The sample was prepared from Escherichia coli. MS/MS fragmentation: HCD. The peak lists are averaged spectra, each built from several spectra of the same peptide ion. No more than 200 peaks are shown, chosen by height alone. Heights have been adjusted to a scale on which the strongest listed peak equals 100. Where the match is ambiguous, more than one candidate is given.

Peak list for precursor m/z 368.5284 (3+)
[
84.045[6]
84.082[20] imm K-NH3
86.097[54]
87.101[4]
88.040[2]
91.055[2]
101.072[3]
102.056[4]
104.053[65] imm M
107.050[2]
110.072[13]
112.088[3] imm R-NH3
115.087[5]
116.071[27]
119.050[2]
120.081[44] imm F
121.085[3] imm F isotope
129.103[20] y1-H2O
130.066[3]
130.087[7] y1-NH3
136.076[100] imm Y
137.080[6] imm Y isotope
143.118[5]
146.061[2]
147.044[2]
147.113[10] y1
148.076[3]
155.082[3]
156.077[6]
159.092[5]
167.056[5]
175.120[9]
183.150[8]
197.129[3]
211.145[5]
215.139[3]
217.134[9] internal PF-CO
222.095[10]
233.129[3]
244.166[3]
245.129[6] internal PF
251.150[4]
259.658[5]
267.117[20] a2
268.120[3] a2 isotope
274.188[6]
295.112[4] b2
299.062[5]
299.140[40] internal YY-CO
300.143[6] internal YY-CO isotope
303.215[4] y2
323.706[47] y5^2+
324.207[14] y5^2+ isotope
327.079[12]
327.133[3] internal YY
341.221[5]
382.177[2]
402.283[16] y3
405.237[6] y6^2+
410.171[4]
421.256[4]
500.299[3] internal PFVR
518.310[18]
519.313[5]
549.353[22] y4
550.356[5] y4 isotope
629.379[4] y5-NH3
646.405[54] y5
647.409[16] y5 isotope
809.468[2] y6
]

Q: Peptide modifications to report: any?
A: Modifications to report: none.

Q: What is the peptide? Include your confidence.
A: MYYPFVRK
Reliability: high, 99%

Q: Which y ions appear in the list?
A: y1, y2, y3, y4, y5 and y6.

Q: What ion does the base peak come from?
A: The ion imm Y accounts for m/z 136.076: the immonium ion of tyrosine.

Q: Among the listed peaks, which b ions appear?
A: b2.